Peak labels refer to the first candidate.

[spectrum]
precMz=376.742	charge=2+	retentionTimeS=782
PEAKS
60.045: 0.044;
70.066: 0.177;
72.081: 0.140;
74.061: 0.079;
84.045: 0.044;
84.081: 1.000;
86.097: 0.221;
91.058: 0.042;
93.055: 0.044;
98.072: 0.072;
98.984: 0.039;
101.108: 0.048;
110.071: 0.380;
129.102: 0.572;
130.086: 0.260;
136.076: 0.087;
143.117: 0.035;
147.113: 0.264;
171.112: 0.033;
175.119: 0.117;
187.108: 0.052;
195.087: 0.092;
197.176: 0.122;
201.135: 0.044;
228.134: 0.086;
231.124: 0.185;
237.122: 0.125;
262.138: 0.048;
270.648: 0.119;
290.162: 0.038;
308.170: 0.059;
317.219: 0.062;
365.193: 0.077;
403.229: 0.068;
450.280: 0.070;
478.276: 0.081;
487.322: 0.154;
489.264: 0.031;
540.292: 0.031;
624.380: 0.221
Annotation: 147.113 is y_1 +K; 317.219 is y_3 +GL; 487.322 is y_5 +GI; 624.380 is y_6 +H; 129.102 is y_1-H2O; 130.086 is y_1-NH3; 101.108 is a_1; 228.134 is int. GIG; 308.170 is int. HGI; 365.193 is int. HGIG; 84.081 is K-NH3 immonium; 86.097 is L/I immonium; 110.071 is H immonium
Rank 1: KHGIGLK 99%
Modified residues: none; Elemental formula: C34H61N11O8; Intensity explained: 62%; Cleavages seen: 4 of 6; Species: Schistosoma mansoni; Stretches of unproven order: G3-I4, G5-L6

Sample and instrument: Source organism: Schistosoma mansoni. Recorded for this sample: material: male posterior third (back end); time: adult, 45 days after mouse infection; sex: male. Protease used: trypsin.